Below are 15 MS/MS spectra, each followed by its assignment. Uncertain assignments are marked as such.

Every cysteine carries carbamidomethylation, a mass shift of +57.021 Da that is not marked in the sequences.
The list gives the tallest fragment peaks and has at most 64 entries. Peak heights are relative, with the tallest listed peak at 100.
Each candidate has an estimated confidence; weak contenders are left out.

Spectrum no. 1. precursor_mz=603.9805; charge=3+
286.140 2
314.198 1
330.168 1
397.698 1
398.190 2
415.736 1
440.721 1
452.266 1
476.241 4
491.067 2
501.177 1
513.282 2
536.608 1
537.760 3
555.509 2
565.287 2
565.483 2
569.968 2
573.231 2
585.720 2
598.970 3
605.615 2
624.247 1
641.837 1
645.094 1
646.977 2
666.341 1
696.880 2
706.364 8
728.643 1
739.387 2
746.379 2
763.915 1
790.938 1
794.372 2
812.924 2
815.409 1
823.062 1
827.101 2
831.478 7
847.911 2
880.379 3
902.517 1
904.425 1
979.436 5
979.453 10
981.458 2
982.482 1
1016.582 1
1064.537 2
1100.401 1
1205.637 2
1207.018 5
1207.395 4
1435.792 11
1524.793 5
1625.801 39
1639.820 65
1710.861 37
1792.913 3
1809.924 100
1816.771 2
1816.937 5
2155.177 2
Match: VADLEHENALLKDEK(hib)
Confidence: about even
Lower-ranked matches: VADLEHENALLK(hib)DEK (about even)
Measured neutral mass: 1808.920 Da
Assignments (best match):
286.140,b3
537.760,b10-H2O 2+
641.837,y10 2+
706.364,y11 2+
794.372,b7
831.478,y6
902.517,y7
979.453,b9
1205.637,b11
1524.793,y12
1639.820,y13
1710.861,y14
1809.924,parent

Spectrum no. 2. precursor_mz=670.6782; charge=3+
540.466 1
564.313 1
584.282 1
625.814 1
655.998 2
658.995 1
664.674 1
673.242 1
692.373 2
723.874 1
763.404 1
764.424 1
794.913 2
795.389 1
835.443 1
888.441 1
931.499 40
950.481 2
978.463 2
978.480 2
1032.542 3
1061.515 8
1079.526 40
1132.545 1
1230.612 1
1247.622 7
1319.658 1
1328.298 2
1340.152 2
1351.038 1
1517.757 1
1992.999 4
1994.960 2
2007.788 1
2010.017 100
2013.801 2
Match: GHHLGK(hib)DFTPAAQAAFQK
Confidence: about even
Measured neutral mass: 2009.013 Da
Assignments:
564.313,y5
664.674,parent-H2O 3+
692.373,y6
723.874,b13 2+
763.404,y7
931.499,y9
950.481,a8
978.480,b8
1032.542,y10
1061.515,b9-H2O
1079.526,b9
1230.612,b11-NH3
1247.622,b11
1517.757,b14
2010.017,parent

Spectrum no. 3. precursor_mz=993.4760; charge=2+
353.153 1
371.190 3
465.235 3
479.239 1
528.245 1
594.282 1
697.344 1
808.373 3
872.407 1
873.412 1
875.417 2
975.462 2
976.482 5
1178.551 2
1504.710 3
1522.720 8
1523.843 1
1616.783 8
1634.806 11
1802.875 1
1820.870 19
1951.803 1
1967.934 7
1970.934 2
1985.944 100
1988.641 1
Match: ELQPGSHVQSDK(hib)EIDAF
Confidence: highly likely
Formula: C86H132N22O32; Mass error: -0.2 ppm; Intensity explained: 85%; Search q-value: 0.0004; Measured neutral mass: 1984.937 Da; Residues the ladder does not order: E1-L2, P4-Q9, S10-D11
Assignments:
371.190,b3
465.235,y4
594.282,y5
808.373,y14 2+
872.407,y15 2+
875.417,b15 2+
976.482,b9
1178.551,b11
1504.710,b13-NH3
1616.783,b14-H2O
1634.806,b14
1802.875,b16-H2O
1820.870,b16
1985.944,parent

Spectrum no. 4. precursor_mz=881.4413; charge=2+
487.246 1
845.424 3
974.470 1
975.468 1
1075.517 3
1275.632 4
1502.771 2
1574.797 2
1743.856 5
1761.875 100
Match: TSAQVSLTEGHK(hib)FDR
Confidence: less likely
Measured neutral mass: 1760.868 Da
Assignments:
487.246,b5
845.424,y6
974.470,b10
1075.517,y8
1275.632,y10
1502.771,y12
1761.875,parent

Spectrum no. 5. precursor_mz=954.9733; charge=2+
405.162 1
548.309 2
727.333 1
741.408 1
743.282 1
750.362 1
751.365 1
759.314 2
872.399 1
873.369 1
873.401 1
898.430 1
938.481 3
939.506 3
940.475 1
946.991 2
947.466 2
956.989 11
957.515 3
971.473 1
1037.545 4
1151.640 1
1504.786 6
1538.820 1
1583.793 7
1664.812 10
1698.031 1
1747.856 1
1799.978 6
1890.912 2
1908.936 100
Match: LMCPQEIVDYIADK(hib)K
Confidence: less likely
Measured neutral mass: 1907.932 Da
Assignments:
405.162,b3
759.314,b6
872.399,b7
873.401,b14-NH3 2+
898.430,y14 2+
938.481,y7
971.473,b8
1037.545,y8
1504.786,y12
1664.812,y13
1908.936,parent

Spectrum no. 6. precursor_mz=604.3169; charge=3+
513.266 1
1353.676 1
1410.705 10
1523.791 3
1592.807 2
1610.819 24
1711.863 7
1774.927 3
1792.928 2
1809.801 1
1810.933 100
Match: not identified
Measured neutral mass: 1809.929 Da

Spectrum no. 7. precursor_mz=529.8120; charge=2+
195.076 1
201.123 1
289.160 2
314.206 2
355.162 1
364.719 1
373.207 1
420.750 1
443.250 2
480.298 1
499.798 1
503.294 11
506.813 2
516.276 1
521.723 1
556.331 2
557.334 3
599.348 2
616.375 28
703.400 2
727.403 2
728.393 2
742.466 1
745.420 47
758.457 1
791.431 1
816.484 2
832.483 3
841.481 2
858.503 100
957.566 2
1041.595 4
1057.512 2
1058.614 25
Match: TVIELK(hib)NR
Confidence: highly likely
Formula: C46H83N13O15; Mass error: -3.5 ppm; Intensity explained: 89%; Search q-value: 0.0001; Measured neutral mass: 1057.609 Da; Residues the ladder does not order: N7-R8
Assignments:
201.123,b2
289.160,y2
314.206,b3
373.207,y5 2+
420.750,y6-H2O 2+
443.250,b4
503.294,y3
556.331,b5
599.348,y4-NH3
616.375,y4
727.403,y5-H2O
728.393,y5-NH3
745.420,y5
841.481,y6-NH3
858.503,y6
957.566,y7
1058.614,parent

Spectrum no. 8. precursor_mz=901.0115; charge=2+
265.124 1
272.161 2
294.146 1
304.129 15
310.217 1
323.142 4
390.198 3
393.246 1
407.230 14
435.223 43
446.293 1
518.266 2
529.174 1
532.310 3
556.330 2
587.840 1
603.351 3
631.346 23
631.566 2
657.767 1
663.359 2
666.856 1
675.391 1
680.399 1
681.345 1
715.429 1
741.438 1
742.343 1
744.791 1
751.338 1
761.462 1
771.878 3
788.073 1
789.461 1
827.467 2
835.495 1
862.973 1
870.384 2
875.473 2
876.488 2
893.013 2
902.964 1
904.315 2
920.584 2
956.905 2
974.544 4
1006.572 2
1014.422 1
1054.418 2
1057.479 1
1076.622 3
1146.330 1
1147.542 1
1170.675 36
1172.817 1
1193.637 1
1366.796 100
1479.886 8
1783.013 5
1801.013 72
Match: GTYIPVPVVK(hib)ELQSGK
Confidence: less likely
Measured neutral mass: 1800.008 Da
Assignments:
294.146,a3
304.129,b3-H2O
407.230,a4
435.223,b4
532.310,y5
603.351,a6
631.346,b6
675.391,y12-NH3 2+
827.467,b8
1170.675,y10
1366.796,y12
1479.886,y13
1801.013,parent

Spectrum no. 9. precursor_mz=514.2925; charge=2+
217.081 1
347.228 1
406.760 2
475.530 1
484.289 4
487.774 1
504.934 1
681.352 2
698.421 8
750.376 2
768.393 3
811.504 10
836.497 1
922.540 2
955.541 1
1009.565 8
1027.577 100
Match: SELK(hib)HSIK
Confidence: highly likely
Formula: C45H78N12O15; Mass error: -0.5 ppm; Intensity explained: 89%; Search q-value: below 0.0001; Measured neutral mass: 1026.570 Da; Residues the ladder does not order: S1-E2, I7-K8
Assignments:
217.081,b2
347.228,y3
484.289,y4
681.352,b5
698.421,y5
750.376,b6-H2O
768.393,b6
811.504,y6
922.540,y7-H2O
1027.577,parent

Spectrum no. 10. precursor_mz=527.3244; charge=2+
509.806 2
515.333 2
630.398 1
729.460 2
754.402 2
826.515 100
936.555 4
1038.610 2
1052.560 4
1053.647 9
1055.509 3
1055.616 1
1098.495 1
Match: VQPK(hib)QLVR
Confidence: about even
Measured neutral mass: 1052.634 Da
Assignments:
515.333,y4
729.460,y5
826.515,y6
1053.647,parent

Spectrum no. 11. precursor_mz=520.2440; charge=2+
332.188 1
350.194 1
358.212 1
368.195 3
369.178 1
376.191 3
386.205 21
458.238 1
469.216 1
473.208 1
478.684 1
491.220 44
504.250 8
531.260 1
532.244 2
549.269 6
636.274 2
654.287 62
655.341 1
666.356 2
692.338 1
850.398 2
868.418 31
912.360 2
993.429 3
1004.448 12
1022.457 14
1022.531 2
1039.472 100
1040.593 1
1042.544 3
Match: GNK(hib)YDGSGR
Confidence: highly likely
Formula: C42H66N14O17; Mass error: +0.4 ppm; Intensity explained: 54%; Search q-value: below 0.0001; Measured neutral mass: 1038.473 Da; Residues the ladder does not order: G1-N2, G6-R9
Assignments:
358.212,a3
368.195,b3-H2O
369.178,b3-NH3
376.191,y4
386.205,b3
473.208,y5-H2O
491.220,y5
531.260,b4-H2O
532.244,b4-NH3
549.269,b4
636.274,y6-H2O
654.287,y6
868.418,y7

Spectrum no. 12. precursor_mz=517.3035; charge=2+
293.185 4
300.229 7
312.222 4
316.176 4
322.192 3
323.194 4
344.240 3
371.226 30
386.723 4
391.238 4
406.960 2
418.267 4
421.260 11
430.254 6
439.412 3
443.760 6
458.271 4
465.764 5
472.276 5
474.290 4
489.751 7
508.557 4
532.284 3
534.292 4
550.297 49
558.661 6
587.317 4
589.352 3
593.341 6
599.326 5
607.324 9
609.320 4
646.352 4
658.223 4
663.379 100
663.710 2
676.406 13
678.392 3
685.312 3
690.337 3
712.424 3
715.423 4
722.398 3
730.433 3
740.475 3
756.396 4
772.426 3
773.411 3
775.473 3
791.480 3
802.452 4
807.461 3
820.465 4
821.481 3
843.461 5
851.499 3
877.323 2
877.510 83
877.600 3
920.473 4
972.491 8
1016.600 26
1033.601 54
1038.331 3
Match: GVK(hib)LEVFR
Confidence: highly likely
Formula: C48H80N12O13; Mass error: -4.2 ppm; Intensity explained: 59%; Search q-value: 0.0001; Measured neutral mass: 1032.592 Da; Residues the ladder does not order: G1-V2
Assignments:
322.192,y2
323.194,y5-H2O 2+
371.226,b3
421.260,y3
430.254,b7 2+
532.284,y4-H2O
550.297,y4
646.352,y5-NH3
663.379,y5
712.424,b6
877.510,y6
1033.601,parent

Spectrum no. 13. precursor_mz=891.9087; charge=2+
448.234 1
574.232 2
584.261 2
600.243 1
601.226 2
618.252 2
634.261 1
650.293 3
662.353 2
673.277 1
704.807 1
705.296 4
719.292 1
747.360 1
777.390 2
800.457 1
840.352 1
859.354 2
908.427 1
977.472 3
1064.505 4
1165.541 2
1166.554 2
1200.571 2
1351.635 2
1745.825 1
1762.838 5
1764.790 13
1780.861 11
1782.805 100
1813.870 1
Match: QDSTWTSAEDK(hib)CIR
Confidence: about even
Measured neutral mass: 1781.803 Da
Assignments:
448.234,y3
600.243,b5-H2O
601.226,b5-NH3
618.252,b5
662.353,y4
719.292,b6
777.390,y5
859.354,b8-H2O
977.472,y7
1064.505,y8
1165.541,y9
1166.554,y9 isotope
1351.635,y10
1782.805,parent

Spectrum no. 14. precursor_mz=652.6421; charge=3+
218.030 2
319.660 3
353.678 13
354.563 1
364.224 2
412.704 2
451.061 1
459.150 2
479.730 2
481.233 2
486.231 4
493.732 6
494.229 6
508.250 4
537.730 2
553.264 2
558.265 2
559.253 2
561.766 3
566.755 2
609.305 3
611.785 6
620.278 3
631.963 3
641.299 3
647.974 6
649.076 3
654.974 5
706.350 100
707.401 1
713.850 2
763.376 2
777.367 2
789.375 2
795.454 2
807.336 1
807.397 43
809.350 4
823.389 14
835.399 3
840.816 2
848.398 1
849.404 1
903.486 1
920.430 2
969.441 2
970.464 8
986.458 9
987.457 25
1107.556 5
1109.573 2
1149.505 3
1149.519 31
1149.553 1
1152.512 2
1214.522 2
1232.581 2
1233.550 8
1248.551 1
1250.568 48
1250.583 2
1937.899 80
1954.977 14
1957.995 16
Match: HIK(hib)ENDYYTPTGEFR
Confidence: highly likely
Formula: C88H126N22O29; Mass error: -0.8 ppm; Intensity explained: 55%; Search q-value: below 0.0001; Measured neutral mass: 1954.904 Da; Residues the ladder does not order: H1-N5, G12-R15
Assignments:
353.678,y6 2+
493.732,b7 2+
508.250,y4
558.265,y9-H2O 2+
566.755,b8-NH3 2+
609.305,y5
706.350,y6
807.397,y7
809.350,b13-NH3 2+
823.389,b6
970.464,y8
986.458,b7
1149.519,b8
1233.550,b9-NH3
1248.551,y10
1250.568,b9

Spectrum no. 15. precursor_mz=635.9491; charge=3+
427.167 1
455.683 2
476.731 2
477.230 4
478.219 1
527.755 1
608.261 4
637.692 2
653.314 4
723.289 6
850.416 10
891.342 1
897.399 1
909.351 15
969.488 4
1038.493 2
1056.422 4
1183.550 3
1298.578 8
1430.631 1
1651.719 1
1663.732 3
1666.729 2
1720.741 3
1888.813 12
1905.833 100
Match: NAAHQNK(hib)FGEDMPHSH
Confidence: about even
Measured neutral mass: 1904.825 Da
Assignments:
527.755,b9 2+
608.261,y5
723.289,y6
850.416,b7
891.342,y8-H2O
909.351,y8
1056.422,y9
1183.550,b10
1298.578,b11
1663.732,b14
1720.741,y14
1905.833,parent

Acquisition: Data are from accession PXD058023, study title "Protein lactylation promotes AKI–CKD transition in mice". The origin of the sample is Mus musculus. The peptides come from proteins digested with trypsin. The peptides were measured on timsTOF Pro. These are deconvoluted peaks, so an ion of higher charge, the precursor included, can appear at its 1+ m/z.